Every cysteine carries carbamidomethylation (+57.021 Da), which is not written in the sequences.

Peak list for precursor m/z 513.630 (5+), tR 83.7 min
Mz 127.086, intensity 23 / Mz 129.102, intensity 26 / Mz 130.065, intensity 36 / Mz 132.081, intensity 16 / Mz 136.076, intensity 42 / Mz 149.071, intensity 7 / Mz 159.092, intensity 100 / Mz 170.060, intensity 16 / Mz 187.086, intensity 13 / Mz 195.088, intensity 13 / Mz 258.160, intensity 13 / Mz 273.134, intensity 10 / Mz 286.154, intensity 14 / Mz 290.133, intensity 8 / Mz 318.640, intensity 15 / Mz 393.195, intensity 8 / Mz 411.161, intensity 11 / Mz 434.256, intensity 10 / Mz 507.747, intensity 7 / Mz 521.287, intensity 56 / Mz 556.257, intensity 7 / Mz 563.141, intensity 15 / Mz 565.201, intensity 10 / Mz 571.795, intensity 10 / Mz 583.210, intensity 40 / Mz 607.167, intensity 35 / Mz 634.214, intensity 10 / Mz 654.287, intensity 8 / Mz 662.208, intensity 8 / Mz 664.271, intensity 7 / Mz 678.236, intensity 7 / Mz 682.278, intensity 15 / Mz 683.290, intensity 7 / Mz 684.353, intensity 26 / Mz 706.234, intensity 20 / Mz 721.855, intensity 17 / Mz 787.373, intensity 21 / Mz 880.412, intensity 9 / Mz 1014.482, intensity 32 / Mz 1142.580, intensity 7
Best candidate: HGTDDGVVWMNWKGSWYSMRK with an aluminium ion in place of three protons (+23.958 Da); the site is not settled
Match confidence: very likely, 90%
Species: Homo sapiens
Peak annotations:
mz,ion
159.092,imm(W)
521.287,y(4)
136.076,imm(Y)
607.167,b(6)
1014.482,y(8)
129.102,y(1)-18
684.353,y(5)
787.373,y(12)^2+
706.234,b(7)
721.855,y(11)^2+
286.154,internal-VW
195.088,b(2)
258.160,internal-VW-28
411.161,b(4)
571.795,y(9)^2+
434.256,y(3)
880.412,y(13)^2+
507.747,y(8)^2+
1142.580,y(9)

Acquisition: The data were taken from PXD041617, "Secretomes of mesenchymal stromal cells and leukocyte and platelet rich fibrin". Origin (species): Homo sapiens. The protein sample was treated with trypsin for digestion. Acquisition details: instrument LTQ Orbitrap Elite, fragmentation HCD.